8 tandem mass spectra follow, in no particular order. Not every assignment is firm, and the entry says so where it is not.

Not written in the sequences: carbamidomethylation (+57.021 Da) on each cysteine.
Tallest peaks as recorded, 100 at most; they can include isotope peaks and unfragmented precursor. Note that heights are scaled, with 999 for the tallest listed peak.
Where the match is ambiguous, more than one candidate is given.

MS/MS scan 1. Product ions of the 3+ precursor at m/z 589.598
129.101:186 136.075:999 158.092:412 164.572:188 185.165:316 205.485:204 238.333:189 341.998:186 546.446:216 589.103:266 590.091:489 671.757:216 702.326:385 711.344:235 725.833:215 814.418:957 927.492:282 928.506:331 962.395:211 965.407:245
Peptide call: NACEDSYISYFNKR (60%)
Matched peaks:
  136.075 immonium Y
  814.418 y6
  158.092 a2
  702.326 y11-H2O++
  927.492 y7
  711.344 y11++

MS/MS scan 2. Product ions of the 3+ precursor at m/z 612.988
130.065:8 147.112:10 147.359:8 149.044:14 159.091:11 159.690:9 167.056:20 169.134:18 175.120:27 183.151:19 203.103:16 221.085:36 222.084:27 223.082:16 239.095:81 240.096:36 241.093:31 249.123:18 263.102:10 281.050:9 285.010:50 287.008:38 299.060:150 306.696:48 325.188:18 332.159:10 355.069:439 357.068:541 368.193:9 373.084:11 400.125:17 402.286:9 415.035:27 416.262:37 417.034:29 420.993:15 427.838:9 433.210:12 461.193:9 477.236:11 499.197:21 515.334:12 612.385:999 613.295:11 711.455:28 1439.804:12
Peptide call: TTFTLDFDGQVPVQIR (90%)
Matched peaks:
  306.696 y5++
  416.262 y3
  711.455 y6
  175.120 y1
  203.103 b2
  515.334 y4
  433.210 b4-H2O
  332.159 b3-H2O

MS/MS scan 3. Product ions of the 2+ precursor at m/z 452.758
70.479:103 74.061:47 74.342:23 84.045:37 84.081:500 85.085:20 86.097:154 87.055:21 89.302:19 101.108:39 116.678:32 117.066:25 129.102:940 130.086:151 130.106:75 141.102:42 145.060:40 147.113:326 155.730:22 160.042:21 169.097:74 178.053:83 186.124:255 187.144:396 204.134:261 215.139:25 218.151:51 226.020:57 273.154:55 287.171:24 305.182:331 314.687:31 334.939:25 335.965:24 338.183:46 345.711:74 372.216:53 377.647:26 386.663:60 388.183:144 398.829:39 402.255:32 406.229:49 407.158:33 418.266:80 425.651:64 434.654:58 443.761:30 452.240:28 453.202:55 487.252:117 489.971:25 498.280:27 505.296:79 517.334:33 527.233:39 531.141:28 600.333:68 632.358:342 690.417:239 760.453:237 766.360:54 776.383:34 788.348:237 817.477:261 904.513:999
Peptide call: SGKDVITGK (99%)
Protein match: Alpha-amlyase (BKM63_07970, A0A1J7BVZ2); Organism: Flavobacterium johnsoniae
Matched peaks:
  904.513 parent
  129.102 y1-H2O
  84.081 immonium K-NH3
  632.358 y6
  305.182 y3
  147.113 y1
  204.134 y2
  817.477 y8
  186.124 y2-H2O
  760.453 y7
  86.097 immonium L/I
  130.086 y1-NH3
  388.183 b4
  487.252 b5
  418.266 y4
  130.106 y1-H2O isotope
  600.333 b6
  273.154 b3
  372.216 y7-NH3++
  74.061 immonium T
  145.060 b2
  101.108 immonium K
  517.334 y5
  117.066 a2
  287.171 y3-H2O
  85.085 immonium K-NH3 isotope

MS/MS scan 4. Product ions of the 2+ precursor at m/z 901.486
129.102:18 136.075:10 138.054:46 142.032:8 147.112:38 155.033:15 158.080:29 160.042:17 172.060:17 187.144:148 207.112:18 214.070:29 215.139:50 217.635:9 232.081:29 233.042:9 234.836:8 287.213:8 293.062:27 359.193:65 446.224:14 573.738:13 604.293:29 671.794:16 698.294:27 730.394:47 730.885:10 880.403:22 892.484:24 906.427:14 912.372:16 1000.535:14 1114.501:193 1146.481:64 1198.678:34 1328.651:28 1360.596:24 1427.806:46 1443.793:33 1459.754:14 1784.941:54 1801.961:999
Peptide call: RGLGITVSSEVVTGSPDK (90%)
Protein match: SusC-like TonB-dependent receptor (Fjoh_0403, A5FMY7); Organism: Flavobacterium johnsoniae
Matched peaks:
  1801.961 parent
  359.193 y3
  147.112 y1
  1198.678 b12
  604.293 y6
  892.484 parent-H2O++
  129.102 y1-H2O
  446.224 y4
  1000.535 b10

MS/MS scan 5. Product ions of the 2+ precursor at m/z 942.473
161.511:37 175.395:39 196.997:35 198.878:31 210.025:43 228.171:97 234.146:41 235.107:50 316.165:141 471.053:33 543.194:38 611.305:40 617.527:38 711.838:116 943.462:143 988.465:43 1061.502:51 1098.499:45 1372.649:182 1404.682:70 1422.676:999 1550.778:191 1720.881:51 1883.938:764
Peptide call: FSVKPVENEKDTFESK (90%)
Protein match: Peptidase M1 membrane alanine aminopeptidase domain-containing protein (SAMN05444388_104142, A0A1M5MDU4); Organism: Flavobacterium johnsoniae
Matched peaks:
  1422.676 y12
  1883.938 parent
  1550.778 y13
  316.165 b3-H2O
  711.838 y12++
  228.171 int VK
  1404.682 y12-H2O
  235.107 b2
  234.146 y2
  611.305 y5

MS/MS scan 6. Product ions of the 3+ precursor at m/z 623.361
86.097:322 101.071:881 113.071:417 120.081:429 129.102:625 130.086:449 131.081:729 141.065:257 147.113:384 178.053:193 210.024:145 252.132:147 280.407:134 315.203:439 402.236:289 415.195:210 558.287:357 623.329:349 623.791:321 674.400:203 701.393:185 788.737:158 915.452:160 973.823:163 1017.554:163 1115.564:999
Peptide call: KQLPIYFTDLKLFNK (90%)
Protein match: histidine kinase (SAMN05444388_11729, A0A1M5VEZ1); Organism: Flavobacterium johnsoniae
Matched peaks:
  101.071 immonium Q
  131.081 y2++
  129.102 y1-H2O
  130.086 y1-NH3
  120.081 b2-H2O++
  147.113 y1
  86.097 immonium L/I
  674.400 b11++
  701.393 y11++

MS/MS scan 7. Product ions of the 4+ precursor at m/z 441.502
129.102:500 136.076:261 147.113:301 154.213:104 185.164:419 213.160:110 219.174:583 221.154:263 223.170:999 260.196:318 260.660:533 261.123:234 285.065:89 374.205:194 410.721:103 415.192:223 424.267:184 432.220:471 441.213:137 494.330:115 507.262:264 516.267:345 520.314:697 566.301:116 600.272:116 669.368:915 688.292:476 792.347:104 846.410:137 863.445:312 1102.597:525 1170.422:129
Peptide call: AQREDVFKGVIPYLK (90%)
Protein match: Tetratricopeptide repeat-containing protein (SAMN05444388_105333, A0A1M5PDG3); Organism: Flavobacterium johnsoniae
Matched peaks:
  520.314 y4
  260.660 y4++
  129.102 y1-H2O
  516.267 b9++
  260.196 y2
  147.113 y1
  507.262 b9-H2O++
  136.076 immonium Y
  415.192 b7-NH3++
  374.205 int IPY
  846.410 b7
  600.272 b5

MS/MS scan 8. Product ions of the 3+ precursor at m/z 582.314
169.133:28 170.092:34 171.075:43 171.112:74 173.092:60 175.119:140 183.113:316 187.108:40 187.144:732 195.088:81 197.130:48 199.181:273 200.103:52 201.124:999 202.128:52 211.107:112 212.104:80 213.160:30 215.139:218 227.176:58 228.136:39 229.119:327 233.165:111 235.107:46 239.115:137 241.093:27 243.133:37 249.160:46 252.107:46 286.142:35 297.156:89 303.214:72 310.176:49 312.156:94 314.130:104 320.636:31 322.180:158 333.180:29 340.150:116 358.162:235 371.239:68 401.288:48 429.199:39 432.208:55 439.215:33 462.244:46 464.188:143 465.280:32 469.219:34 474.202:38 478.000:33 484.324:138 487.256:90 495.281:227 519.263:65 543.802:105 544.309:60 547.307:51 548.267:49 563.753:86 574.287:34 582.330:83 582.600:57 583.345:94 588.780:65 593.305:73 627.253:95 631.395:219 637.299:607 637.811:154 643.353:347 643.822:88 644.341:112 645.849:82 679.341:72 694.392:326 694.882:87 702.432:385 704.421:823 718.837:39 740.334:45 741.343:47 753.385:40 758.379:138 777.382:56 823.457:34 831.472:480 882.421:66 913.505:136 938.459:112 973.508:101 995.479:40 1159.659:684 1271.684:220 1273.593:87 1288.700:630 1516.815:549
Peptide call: EVEVEGIGLDPLYRR (99%)
Protein match: Protein involved in gliding motility SprA (SAMN05444388_101261, A0A1M5G5I4); Organism: Flavobacterium johnsoniae
Matched peaks:
  201.124 a2
  704.421 y5
  1159.659 y10
  1288.700 y11
  1516.815 y13
  229.119 b2
  694.392 y12++
  358.162 b3
  495.281 y8++
  1271.684 y11-NH3
  175.119 y1
  340.150 b3-H2O
  211.107 b2-H2O
  202.128 a2 isotope
  228.136 int GIG
  286.142 int VEG
  439.215 b4-H2O

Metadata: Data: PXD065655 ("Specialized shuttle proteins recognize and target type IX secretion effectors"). The sample was obtained from Flavobacterium johnsoniae. The sample was digested using trypsin. Mass spectrometer used: Q Exactive Plus. Peaks come from MaxQuant's processed lists, in which most multiply charged fragments are given as 1+.